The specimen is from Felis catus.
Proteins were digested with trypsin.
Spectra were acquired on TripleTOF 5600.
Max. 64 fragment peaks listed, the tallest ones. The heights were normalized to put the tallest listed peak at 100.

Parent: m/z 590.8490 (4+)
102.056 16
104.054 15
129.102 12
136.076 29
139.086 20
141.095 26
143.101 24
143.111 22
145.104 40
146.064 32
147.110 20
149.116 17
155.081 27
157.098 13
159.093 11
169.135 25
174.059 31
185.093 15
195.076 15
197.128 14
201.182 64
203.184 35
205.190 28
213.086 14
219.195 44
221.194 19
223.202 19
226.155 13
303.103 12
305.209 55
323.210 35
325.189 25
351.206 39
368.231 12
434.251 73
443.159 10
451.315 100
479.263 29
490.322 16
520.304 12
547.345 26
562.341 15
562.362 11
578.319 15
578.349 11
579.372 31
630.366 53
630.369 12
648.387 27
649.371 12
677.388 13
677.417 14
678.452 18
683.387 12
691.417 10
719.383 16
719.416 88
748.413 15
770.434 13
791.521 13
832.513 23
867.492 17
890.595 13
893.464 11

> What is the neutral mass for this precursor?
2359.367 Da, the result of (m/z minus 1.00728) times 4.

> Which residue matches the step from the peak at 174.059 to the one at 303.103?
Peak-to-peak difference 129.044; matches glutamate (E), residue mass 129.043.

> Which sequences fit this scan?
[Acetyl]-METGK[iTRAQ8plex]PGPVQVVLVQK[iTRAQ8plex] - 99%

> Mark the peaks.
- 104.05: immonium M
- 146.06: a1
- 174.06: b1
- 303.10: b2
- 305.21: intact tag
- 443.16: b4-H2O
- 451.32: y1
- 562.34: y2-NH3
- 579.37: y2
- 677.42: y10-NH3^2
- 678.45: y3
- 791.52: y4
- 890.60: y5
- 893.46: b5

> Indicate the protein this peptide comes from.
GB1/RHD3-type G domain-containing protein (ATL3, A0ABI8AGF4), residues 1 to 16.

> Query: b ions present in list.
b1, b2 and b5.

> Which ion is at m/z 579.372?
m/z 579.372 is due to y2, that is, the last 2 residues (QK), charge 1+.